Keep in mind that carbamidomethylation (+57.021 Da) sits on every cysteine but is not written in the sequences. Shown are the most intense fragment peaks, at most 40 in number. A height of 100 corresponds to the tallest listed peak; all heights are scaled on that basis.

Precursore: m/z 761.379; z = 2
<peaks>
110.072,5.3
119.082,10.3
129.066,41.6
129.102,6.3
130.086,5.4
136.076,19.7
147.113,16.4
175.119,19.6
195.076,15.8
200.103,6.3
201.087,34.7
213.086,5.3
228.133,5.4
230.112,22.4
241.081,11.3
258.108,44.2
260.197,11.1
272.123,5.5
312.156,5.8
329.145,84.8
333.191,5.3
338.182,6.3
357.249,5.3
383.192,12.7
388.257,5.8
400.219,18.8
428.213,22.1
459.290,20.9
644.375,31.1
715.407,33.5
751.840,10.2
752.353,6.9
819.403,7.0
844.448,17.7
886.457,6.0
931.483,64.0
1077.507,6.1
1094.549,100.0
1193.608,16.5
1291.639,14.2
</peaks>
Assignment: unassigned
Precursor neutral mass: 1520.743 Da

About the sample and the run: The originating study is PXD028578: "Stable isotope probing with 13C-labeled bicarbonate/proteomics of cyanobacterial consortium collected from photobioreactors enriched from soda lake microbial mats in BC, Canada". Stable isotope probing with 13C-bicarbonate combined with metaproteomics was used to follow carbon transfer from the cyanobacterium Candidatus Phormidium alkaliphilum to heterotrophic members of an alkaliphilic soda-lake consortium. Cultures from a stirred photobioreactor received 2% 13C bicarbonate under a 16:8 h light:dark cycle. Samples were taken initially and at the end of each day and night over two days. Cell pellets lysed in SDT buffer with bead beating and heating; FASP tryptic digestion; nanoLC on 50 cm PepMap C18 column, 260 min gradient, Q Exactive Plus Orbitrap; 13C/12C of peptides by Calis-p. Conditions of this sample: organism: cyanobacterial consortium (Candidatus Phormidium alkaliphilum with heterotrophic bacteria); material: cell pellet; treatment: 13C-bicarbonate (2% 13C); setting: stirred photobioreactor, 16:8 h light:dark. Peptides were generated by digestion with trypsin. Fragmentation mode: HCD.